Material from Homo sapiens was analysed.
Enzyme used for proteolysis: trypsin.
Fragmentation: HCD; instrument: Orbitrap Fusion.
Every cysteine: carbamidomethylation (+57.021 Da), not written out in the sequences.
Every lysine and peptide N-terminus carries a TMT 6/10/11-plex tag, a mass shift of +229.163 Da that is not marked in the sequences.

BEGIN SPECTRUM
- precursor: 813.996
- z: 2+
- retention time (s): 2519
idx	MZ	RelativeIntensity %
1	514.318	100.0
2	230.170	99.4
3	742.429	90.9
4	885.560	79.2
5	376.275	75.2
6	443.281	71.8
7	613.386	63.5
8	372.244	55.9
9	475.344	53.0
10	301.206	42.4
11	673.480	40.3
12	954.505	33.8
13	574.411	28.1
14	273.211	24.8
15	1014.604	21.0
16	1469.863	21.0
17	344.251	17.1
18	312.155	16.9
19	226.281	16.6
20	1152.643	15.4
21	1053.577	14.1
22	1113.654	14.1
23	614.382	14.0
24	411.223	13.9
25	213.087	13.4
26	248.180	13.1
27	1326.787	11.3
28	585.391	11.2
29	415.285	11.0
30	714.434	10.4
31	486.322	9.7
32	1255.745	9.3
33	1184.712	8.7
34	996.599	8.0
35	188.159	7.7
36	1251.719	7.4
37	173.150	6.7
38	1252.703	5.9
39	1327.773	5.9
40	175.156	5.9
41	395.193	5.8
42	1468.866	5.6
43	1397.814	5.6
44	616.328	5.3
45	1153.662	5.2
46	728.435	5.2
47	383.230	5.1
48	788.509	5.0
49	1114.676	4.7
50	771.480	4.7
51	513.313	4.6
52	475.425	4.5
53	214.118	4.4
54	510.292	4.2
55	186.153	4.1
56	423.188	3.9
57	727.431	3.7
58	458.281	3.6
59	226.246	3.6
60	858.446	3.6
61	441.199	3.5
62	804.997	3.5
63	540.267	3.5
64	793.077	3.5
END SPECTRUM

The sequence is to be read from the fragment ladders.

The neutral mass is 1625.977 Da for the 2+ precursor at m/z 813.996.

The y ladder begins at 19.018 (water plus a proton) and is read from the C-terminus:
y1 376.275: +357.257 = K(+229.16)
y2 475.344: +99.069 = V
y3 574.411: +99.067 = V
y4 673.480: +99.069 = V
y5 788.509: +115.029 = D
y6 885.560: +97.051 = P
y7 1014.604: +129.044 = E
y9 1184.712: +170.108 = possibly A + V, or G + L/I
y10 1255.745: +71.033 = A
y11 1326.787: +71.042 = A
Step from the final y ion to the whole peptide (MH+): 300.20 = A with the terminal +229.16

b series, read from the N-terminus, starting from a proton (1.007):
b1 301.206: +300.199 = A with the terminal +229.16
b2 372.244: +71.038 = A
b3 443.281: +71.037 = A
b4 514.318: +71.037 = A
b5 613.386: +99.068 = V
b6 742.429: +129.043 = E
b8 954.505: +212.076 = possibly D + P
b9 1053.577: +99.072 = V
b10 1152.643: +99.066 = V
b11 1251.719: +99.076 = V
The last b ion falls 357.26 short of MH+ minus water, which corresponds to K(+229.16)

The peptide in the match is AAAAVEPDVVVK, at 1625.976 Da by calculation.

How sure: 99%
Peak identities: 213.087 (internal-PD), 214.118 (internal-AAA), 230.170 (cleaved tag), 273.211 (a1), 301.206 (b1), 312.155 (internal-PDV), 344.251 (a2), 372.244 (b2), 376.275 (y1), 411.223 (internal-PDVV), 415.285 (a3), 441.199 (internal-VEPD), 443.281 (b3), 475.344 (y2), 486.322 (a4), 510.292 (internal-PDVVV), 514.318 (b4), 574.411 (y3), 585.391 (a5), 613.386 (b5), 673.480 (y4), 714.434 (a6), 742.429 (b6), 771.480 (y5-NH3), 788.509 (y5), 804.997 (prec-H2O^2), 885.560 (y6), 954.505 (b8), 996.599 (y7-H2O), 1014.604 (y7), 1053.577 (b9), 1152.643 (b10), 1184.712 (y9), 1251.719 (b11), 1255.745 (y10), 1326.787 (y11)